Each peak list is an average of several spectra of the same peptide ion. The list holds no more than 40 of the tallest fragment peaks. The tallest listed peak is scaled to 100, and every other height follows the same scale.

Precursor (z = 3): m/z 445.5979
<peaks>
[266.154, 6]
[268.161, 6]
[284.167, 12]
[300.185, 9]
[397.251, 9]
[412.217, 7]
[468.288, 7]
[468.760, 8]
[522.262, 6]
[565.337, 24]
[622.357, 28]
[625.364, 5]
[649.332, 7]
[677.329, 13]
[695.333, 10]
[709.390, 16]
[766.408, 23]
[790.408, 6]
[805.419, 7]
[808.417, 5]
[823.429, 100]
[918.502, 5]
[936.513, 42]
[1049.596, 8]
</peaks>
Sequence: VSVLLGGSGPALHK
Confidence: 0.99
Molecular formula: C60H103N17O17
Matched intensity: 86%
Bonds covered: 10 of 13
Matched peaks: 284.167 = y(2); 397.251 = y(3); 468.288 = y(4); 565.337 = y(5); 622.357 = y(6); 709.390 = y(7); 766.408 = y(8); 823.429 = y(9); 412.217 = y(9)(2+); 936.513 = y(10); 468.760 = y(10)(2+); 1049.596 = y(11); 266.154 = y(2)-18; 805.419 = y(9)-18; 918.502 = y(10)-18; 268.161 = b(3)-18; 300.185 = internal-SVL

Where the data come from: The material is from Zea mays. The method of fragmentation was CID.